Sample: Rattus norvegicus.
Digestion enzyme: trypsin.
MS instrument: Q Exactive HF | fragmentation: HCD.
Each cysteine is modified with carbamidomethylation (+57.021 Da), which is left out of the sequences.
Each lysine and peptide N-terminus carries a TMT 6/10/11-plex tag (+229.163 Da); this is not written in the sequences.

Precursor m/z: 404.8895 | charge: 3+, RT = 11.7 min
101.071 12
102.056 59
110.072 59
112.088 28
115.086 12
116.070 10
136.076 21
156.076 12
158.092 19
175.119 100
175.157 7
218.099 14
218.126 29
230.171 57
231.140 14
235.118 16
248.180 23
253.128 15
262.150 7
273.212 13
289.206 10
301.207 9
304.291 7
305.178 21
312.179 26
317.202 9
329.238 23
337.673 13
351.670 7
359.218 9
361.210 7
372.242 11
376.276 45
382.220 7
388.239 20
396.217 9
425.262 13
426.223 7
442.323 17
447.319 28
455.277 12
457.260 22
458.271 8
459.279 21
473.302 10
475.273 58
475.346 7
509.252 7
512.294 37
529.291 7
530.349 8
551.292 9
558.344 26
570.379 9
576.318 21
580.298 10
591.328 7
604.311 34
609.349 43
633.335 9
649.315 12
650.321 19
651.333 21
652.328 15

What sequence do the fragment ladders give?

The 3+ precursor at m/z 404.8895 corresponds to a neutral mass of 1211.647 Da.

y ions read from the C-terminal end; the starting point is water plus a proton (19.018):
y1 175.119: +156.101 = R
y2 312.179: +137.060 = H
y3 425.262: +113.083 = L/I
y4 512.294: +87.032 = S
y5 609.349: +97.055 = P
Intact peptide (MH+) less the final y ion: 603.30 = a stretch of undetermined residues

b series from the N-terminal end, starting value H+ (1.007):
b1 317.202: +316.195 = S with the terminal +229.16
b2 388.239: +71.037 = A
b3 475.273: +87.034 = S
b4 604.311: +129.038 = E

SASEPSLHR is the matched peptide, and its calculated mass is 1211.646 Da. The masses do not tell L from I, so that choice is not read from the ladders.

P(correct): 99%
Fragment assignments: 102.056 imm(E); 110.072 imm(H); 112.088 imm(R-NH3); 158.092 y1-NH3; 175.119 y1; 230.171 cleaved tag; 289.206 a1; 305.178 y5++; 312.179 y2; 317.202 b1; 388.239 b2; 425.262 y3; 457.260 b3-H2O; 475.273 b3; 512.294 y4; 576.318 a4; 604.311 b4; 609.349 y5